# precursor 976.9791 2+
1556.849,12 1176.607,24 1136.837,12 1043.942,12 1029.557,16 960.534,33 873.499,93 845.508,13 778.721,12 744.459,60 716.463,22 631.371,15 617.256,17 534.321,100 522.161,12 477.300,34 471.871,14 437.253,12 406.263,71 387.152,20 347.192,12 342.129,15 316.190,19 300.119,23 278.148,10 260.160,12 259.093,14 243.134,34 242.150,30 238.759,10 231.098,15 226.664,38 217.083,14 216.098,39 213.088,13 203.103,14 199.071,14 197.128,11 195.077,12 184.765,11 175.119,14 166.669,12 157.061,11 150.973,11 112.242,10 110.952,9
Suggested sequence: [+304.2071]-TAGPLESSETEEASQL (0.99)
Chemical formula: C75[13C]7H134N18[15N]2O34
Matched intensity: 67%
Organism: Homo sapiens
Order taken from the database: S8-E9, T10-A13, Q15-L16
Fragment ions:
1556.849,12[unknown] 1176.607,24[b9] 1136.837,12[unknown] 1043.942,12[unknown] 1029.557,16[b8-18] 960.534,33[b7] 873.499,93[b6] 845.508,13[a6] 778.721,12[unknown] 744.459,60[b5] 716.463,22[a5] 631.371,15[b4] 617.256,17[unknown] 534.321,100[b3] 522.161,12[unknown] 477.300,34[b2] 471.871,14[unknown] 437.253,12[unknown] 406.263,71[b1] 387.152,20[unknown] 347.192,12[y3] 342.129,15[unknown] 316.190,19[unknown] 300.119,23[unknown] 278.148,10[unknown] 260.160,12[y2] 259.093,14[int. EE] 243.134,34[y2-17] 242.150,30[y2-18] 238.759,10[unknown] 231.098,15[int. ET] 226.664,38[unknown] 217.083,14[int. ES] 216.098,39[int. SQ] 213.088,13[int. ET-18] 203.103,14[int. ET-28] 199.071,14[int. ES-18] 197.128,11[unknown] 195.077,12[unknown] 184.765,11[unknown] 175.119,14[unknown] 166.669,12[unknown] 157.061,11[unknown] 150.973,11[unknown] 112.242,10[unknown] 110.952,9[unknown]

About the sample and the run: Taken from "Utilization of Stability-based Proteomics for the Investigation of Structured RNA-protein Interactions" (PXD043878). Sample from Homo sapiens. Recorded for this sample: strain: LNCaP; material: nuclear lysate. The peptides result from digestion with trypsin. Spectra were recorded on Orbitrap Exploris 480 using HCD fragmentation.